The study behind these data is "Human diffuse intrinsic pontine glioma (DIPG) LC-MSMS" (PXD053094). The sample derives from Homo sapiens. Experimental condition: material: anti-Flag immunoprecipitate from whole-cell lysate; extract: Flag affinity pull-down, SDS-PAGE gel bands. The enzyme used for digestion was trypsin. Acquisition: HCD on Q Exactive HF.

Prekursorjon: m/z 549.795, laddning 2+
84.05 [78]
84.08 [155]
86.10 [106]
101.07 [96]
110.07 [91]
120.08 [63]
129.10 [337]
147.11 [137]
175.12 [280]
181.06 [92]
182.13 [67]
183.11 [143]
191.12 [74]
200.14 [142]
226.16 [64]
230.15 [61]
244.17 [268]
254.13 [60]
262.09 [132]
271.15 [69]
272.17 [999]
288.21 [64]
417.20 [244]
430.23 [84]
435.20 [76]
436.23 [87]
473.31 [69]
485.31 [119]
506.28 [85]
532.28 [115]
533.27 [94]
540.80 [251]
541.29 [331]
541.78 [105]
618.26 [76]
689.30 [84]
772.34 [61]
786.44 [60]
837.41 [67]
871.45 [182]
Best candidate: SPQEVKPGEK - 90%
PTMs: none
Formula: C47H79N13O17
Theoretical neutral mass: 1097.5717 Da
Cleavages seen: 4 of 9
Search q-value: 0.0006
Protein match: Disintegrin and metalloproteinase domain-containing protein 17 (ADAM17, P78536)
Measured neutral mass: 1097.575 Da
Peak labels:
84.05 [78] = imm(E-H2O)
84.08 [155] = imm(K-NH3)
86.10 [106] = unassigned
101.07 [96] = imm(Q)
110.07 [91] = unassigned
120.08 [63] = unassigned
129.10 [337] = y1-H2O
147.11 [137] = y1
175.12 [280] = unassigned
181.06 [92] = unassigned
182.13 [67] = unassigned
183.11 [143] = unassigned
191.12 [74] = unassigned
200.14 [142] = unassigned
226.16 [64] = unassigned
230.15 [61] = unassigned
244.17 [268] = unassigned
254.13 [60] = unassigned
262.09 [132] = unassigned
271.15 [69] = y5-NH3²⁺
272.17 [999] = unassigned
288.21 [64] = unassigned
417.20 [244] = unassigned
430.23 [84] = y4
435.20 [76] = unassigned
436.23 [87] = unassigned
473.31 [69] = unassigned
485.31 [119] = unassigned
506.28 [85] = y9²⁺
532.28 [115] = unassigned
533.27 [94] = unassigned
540.80 [251] = parent-H2O²⁺
541.29 [331] = parent-NH3²⁺
541.78 [105] = unassigned
618.26 [76] = unassigned
689.30 [84] = unassigned
772.34 [61] = unassigned
786.44 [60] = y7
837.41 [67] = unassigned
871.45 [182] = unassigned